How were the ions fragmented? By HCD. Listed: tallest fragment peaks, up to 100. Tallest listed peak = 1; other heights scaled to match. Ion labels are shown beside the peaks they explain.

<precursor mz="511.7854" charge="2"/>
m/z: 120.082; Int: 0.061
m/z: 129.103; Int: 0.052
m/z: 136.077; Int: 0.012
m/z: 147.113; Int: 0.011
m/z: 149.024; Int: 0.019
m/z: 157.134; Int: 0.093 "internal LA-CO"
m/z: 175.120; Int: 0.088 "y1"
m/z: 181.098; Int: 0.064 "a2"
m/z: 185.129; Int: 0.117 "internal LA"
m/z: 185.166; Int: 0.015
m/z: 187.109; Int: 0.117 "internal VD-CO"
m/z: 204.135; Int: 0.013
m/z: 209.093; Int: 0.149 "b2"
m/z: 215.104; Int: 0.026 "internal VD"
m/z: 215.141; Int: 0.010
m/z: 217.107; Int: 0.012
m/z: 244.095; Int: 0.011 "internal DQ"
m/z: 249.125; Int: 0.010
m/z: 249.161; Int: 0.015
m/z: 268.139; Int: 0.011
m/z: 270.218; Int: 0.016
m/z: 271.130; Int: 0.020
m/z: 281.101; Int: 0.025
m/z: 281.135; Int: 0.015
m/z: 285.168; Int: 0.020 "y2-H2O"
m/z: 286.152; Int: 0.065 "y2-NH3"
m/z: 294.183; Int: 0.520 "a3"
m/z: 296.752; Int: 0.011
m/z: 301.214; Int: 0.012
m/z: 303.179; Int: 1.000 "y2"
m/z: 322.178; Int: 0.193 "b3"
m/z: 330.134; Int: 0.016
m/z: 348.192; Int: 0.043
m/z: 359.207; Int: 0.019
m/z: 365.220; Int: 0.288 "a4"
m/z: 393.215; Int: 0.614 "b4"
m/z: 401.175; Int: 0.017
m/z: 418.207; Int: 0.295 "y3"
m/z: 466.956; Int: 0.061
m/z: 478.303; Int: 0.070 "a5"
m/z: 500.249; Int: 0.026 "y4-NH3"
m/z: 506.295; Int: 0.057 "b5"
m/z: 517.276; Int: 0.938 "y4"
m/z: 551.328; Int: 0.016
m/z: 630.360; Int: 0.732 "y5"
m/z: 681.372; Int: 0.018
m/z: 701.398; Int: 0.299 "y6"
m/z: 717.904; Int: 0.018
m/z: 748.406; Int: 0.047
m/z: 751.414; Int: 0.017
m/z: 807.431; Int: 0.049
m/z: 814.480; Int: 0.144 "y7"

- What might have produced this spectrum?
  (-17.03)-QPLAIVDQR
How sure: 99%
Alternatives: none

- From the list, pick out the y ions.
  y1, y2, y3, y4, y5, y6 and y7.

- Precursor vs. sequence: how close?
  A theoretical m/z of 511.7851 puts the error at +0.6 ppm.